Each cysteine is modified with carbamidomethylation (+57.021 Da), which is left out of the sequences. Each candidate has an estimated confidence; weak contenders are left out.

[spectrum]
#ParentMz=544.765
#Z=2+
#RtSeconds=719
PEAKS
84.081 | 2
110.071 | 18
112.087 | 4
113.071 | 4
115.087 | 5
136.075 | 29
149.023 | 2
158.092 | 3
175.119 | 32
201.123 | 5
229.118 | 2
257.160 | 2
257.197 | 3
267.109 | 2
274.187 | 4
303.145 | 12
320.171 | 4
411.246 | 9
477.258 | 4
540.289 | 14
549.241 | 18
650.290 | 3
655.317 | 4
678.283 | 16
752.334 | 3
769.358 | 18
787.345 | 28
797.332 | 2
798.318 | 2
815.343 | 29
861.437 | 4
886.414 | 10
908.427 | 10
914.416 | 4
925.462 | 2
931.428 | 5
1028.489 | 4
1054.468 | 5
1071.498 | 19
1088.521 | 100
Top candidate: YRNDEHVR
Confidence: secure, 99%
Modifications: none
Elemental formula: C45H69N17O15
Calculated monoisotopic mass: 1087.5159 Da
Neutral mass: 1087.515 Da
Peak annotations: {"175.119": "y1", "274.187": "y2", "411.246": "y3", "540.289": "y4", "655.317": "y5", "769.358": "y6", "925.462": "y7", "320.171": "b2", "549.241": "b4", "678.283": "b5", "815.343": "b6", "914.416": "b7", "158.092": "y1-17", "257.160": "y2-17", "752.334": "y6-17", "908.427": "y7-17", "303.145": "b2-17", "797.332": "b6-18", "798.318": "b6-17", "650.290": "a5", "787.345": "a6", "886.414": "a7", "1088.521": "p", "267.109": "int. EH", "110.071": "imm(H)", "112.087": "imm(R-17)", "136.075": "imm(Y)"}

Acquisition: organism=Schistosoma mansoni. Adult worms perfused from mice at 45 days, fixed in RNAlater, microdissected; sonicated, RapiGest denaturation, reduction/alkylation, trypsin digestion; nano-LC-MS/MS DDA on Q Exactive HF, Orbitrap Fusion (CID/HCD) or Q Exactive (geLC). Sample details: material: male posterior third (back end); time: adult, 45 days after mouse infection; sex: male. Protein cleavage by trypsin.